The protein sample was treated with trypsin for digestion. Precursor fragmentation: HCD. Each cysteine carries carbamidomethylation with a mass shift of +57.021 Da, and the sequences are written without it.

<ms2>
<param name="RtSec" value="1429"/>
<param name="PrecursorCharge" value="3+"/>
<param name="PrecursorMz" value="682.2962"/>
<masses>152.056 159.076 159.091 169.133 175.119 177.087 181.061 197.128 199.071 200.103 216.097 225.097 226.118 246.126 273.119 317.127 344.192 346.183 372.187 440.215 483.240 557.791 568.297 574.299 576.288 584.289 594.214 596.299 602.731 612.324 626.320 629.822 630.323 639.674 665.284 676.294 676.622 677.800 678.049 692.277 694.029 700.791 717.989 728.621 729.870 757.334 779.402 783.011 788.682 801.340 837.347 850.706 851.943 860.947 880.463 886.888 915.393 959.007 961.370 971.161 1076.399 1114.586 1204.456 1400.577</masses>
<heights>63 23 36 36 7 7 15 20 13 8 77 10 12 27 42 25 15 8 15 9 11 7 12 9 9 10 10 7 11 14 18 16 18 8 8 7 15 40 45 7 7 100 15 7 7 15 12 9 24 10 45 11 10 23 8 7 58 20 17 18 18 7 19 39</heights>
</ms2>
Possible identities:
- SQGVCIPVQDCGCTHNGR (0.99)
Mods: only the fixed ones | Molecular formula: C79H129N29O29S3 | Theoretical neutral mass: 2043.8673 Da | Explained intensity: 53% | Bonds covered: 13 of 17 | Observed mass: 2043.867 Da | Termini: one end was not made by the enzyme
Ions assigned:
- 175.119: y1 +R
- 346.183: y3 +NG
- 483.240: y4 +H
- 584.289: y5 +T
- 801.340: y7 +GC
- 961.370: y8 +C
- 1076.399: y9 +D
- 1204.456: y10 +Q
- 602.731: y10++
- 1400.577: y12 +PV
- 700.791: y12++
- 757.334: y13++ +I
- 837.347: y14++ +C
- 886.888: y15++ +V
- 915.393: y16++ +G
- 216.097: b2 +SQ
- 273.119: b3 +G
- 372.187: b4 +V
- 594.214: y10-NH3++
- 692.277: y12-NH3++
- 199.071: b2-NH3
- 344.192: a4
- 676.294: precursor-H2O+++
- 676.622: precursor-NH3+++
- 169.133: internal-PV-CO
- 197.128: internal-PV
- 317.127: internal-GVC
- 440.215: internal-PVQD